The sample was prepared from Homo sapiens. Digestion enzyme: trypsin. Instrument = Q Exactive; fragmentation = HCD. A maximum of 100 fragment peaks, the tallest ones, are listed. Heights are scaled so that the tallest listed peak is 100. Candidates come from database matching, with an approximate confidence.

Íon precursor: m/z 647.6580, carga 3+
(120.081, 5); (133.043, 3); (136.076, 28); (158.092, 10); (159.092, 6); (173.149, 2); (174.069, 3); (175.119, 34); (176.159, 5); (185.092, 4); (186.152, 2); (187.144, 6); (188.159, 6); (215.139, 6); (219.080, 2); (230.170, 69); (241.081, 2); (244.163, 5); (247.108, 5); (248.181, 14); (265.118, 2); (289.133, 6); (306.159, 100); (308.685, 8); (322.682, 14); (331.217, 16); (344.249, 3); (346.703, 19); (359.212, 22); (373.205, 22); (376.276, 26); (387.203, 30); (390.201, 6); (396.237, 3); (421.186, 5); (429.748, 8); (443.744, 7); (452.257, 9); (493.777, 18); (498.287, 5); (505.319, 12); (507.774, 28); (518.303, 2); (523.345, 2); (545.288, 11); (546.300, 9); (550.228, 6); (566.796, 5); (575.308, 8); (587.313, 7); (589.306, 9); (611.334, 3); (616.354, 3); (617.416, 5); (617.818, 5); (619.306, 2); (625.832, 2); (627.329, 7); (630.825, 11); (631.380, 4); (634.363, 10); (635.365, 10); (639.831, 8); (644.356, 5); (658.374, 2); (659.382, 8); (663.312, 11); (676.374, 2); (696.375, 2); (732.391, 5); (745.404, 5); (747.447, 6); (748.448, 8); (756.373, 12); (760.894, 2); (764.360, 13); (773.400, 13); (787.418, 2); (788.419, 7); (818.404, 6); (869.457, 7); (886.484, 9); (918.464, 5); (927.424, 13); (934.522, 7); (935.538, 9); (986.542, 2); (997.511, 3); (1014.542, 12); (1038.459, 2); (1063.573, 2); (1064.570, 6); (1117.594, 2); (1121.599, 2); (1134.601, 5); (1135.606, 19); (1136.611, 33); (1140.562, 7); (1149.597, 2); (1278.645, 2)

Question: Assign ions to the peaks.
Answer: 136.076 (Imm-Y); 158.092 (y1-NH3); 175.119 (y1); 187.144 (internal TL-CO); 215.139 (internal TL); 230.170 (intact tag); 247.108 (internal YT-H2O); 265.118 (internal YT); 289.133 (y2-NH3); 306.159 (y2); 322.682 (b3++); 387.203 (b4++); 421.186 (y3); 443.744 (b5++); 498.287 (b2-NH3); 507.774 (b6++); 550.228 (y4); 589.306 (b7++); 627.329 (b3-NH3); 630.825 (b8-H2O++); 639.831 (b8++); 644.356 (b3); 663.312 (y5); 696.375 (b9++); 745.404 (a4); 756.373 (b4-NH3); 760.894 (b10++); 764.360 (y6); 773.400 (b4); 818.404 (b11++); 869.457 (b5-NH3); 886.484 (b5); 927.424 (y7); 986.542 (a6); 997.511 (b6-NH3); 1014.542 (b6); 1038.459 (y8-NH3); 1278.645 (b8)

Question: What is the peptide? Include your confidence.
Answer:
1. (+229.16)-REEELQYTLEDMR	near certain

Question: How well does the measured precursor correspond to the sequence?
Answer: A theoretical m/z of 647.6577 puts the error at +0.5 ppm.

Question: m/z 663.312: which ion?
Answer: The peak at m/z 663.312 is assigned to y5, which represents the last 5 residues (LEDMR), charge 1+.

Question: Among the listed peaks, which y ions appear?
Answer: y1, y2, y3, y4, y5, y6 and y7.